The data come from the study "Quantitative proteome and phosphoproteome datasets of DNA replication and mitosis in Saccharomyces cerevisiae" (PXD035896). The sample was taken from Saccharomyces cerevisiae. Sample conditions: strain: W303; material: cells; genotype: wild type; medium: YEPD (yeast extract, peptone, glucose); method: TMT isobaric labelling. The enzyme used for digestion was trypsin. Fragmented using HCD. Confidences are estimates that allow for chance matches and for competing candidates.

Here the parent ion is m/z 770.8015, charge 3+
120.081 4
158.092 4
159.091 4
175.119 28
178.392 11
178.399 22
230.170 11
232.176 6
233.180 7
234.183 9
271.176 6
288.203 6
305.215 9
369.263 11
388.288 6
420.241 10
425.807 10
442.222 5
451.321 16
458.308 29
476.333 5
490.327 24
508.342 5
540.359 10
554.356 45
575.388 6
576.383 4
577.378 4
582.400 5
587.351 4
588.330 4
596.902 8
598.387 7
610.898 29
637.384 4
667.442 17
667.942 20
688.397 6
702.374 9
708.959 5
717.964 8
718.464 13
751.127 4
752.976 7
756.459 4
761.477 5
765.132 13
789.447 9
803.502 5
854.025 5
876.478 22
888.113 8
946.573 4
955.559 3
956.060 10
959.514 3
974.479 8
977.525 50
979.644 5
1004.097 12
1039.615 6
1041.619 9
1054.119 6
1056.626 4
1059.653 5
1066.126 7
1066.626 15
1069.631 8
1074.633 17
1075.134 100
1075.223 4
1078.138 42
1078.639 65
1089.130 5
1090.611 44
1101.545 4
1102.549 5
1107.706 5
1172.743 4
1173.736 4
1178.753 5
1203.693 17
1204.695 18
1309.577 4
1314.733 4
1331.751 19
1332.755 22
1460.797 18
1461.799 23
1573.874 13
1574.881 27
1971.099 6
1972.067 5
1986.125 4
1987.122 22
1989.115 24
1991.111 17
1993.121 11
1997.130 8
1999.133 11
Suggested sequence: (tmtpro)-K(tmtpro)IEQILTSTTEGILR
Estimated confidence: almost certain, 99%
Mods: a TMTpro tag on the N-terminus and a TMTpro tag on K1 | Formula: C90[13C]14H182N22[15N]4O31 | Precursor error: +0.5 ppm | Bonds covered: 14 of 14 | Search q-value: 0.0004
Matched peaks: 175.12 y(1); 288.20 y(2); 458.31 y(4); 587.35 y(5); 688.40 y(6); 789.45 y(7); 876.48 y(8); 977.53 y(9); 1090.61 y(10); 1203.69 y(11); 1331.75 y(12); 1460.80 y(13); 1573.87 y(14); 369.26 b(1)++; 425.81 b(2)++; 979.64 b(3); 490.33 b(3)++; 1107.71 b(4); 554.36 b(4)++; 610.90 b(5)++; 667.44 b(6)++; 717.96 b(7)++; 761.48 b(8)++; 955.56 b(12)++; 158.09 y(1)-NH3; 271.18 y(2)-NH3; 959.51 y(9)-H2O; 1314.73 y(12)-NH3; 708.96 b(7)-H2O++; 765.13 parent-NH3+++; 305.22 cleaved tag; 667.94 b(6)++ iso1; 718.46 b(7)++ iso1; 1204.70 y(11) iso1; 1332.76 y(12) iso1; 1461.80 y(13) iso1